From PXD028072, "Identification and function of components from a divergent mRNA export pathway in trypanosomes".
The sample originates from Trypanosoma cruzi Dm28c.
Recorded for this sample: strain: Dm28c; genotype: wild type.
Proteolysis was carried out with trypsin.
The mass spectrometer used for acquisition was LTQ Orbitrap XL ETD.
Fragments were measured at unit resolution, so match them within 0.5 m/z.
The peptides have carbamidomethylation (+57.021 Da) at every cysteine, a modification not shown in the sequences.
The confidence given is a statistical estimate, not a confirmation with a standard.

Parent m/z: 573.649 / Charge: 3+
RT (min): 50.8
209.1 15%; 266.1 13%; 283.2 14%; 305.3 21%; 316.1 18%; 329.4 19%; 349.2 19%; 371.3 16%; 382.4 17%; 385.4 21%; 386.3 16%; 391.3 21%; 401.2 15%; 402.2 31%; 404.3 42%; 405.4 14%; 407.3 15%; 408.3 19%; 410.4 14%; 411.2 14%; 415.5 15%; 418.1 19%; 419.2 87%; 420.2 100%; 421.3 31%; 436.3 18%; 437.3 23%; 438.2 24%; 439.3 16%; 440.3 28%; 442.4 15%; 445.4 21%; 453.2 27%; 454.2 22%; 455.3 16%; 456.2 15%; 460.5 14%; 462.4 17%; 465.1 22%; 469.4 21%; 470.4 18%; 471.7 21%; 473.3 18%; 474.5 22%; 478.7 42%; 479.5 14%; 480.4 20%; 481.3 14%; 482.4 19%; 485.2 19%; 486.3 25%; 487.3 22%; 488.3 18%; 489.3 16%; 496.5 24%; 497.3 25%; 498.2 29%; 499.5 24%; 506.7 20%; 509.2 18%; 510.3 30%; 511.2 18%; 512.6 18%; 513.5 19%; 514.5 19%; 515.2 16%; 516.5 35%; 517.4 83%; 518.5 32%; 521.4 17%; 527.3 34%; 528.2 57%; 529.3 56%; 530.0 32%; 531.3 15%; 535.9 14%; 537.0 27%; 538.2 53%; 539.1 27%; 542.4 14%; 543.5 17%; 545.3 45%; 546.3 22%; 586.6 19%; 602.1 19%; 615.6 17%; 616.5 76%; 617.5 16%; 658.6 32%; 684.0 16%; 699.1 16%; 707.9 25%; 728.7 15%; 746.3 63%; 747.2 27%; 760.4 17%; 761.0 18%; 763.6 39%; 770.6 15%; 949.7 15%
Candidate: AQKAELEDAFVLVSAK
P(correct): 99%
Modifications: none | Formula: C77H127N19O25 | Bonds covered: 7 of 15 | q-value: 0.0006 | Measured neutral mass: 1717.925 Da | Residues whose order the peaks leave open: A1-E5, L6-E7, D8-A9, S14-K16
Ion assignments:
m/z 305.3: y3
m/z 404.3: y4
m/z 405.4: y4 iso1
m/z 478.7: b9++
m/z 510.3: b5-H2O
m/z 517.4: y5
m/z 518.5: y5 iso1
m/z 528.2: b5
m/z 602.1: b11++
m/z 616.5: y6
m/z 617.5: y6 iso1
m/z 658.6: b12++
m/z 707.9: b13++
m/z 763.6: y7
m/z 949.7: y9